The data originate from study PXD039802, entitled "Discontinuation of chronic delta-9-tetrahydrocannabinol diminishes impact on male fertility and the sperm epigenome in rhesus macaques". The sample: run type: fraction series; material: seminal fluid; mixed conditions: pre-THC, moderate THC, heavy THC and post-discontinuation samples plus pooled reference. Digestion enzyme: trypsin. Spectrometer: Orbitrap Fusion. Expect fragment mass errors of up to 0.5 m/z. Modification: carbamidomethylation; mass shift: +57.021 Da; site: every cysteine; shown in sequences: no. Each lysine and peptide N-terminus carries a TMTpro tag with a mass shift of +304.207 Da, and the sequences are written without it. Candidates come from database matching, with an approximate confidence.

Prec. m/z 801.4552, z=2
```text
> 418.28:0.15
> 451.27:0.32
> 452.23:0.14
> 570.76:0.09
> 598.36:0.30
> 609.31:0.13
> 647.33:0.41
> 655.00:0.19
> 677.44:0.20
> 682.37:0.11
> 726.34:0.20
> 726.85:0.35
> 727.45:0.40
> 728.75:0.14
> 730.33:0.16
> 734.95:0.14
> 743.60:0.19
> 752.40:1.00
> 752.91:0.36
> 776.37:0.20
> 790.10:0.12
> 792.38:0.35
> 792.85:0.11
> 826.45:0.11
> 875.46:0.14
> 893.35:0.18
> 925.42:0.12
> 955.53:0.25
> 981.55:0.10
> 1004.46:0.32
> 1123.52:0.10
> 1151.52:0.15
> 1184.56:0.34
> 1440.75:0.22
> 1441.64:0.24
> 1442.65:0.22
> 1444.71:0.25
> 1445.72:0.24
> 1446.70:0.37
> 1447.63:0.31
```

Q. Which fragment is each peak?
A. b4 647.33, y3 727.45, parent-H2O^2+ 792.38, y8 1184.56, y1 451.27, b7 1004.46, y2 598.36, y5 955.53, b5 776.37, b8 1151.52, b1 418.28, b6 875.46, y4 826.45, a8 1123.52

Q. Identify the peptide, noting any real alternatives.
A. LGGDEVEFK 99%

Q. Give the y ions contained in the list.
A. y1, y2, y3, y4, y5 and y8.

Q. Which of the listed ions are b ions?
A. b1, b4, b5, b6, b7 and b8.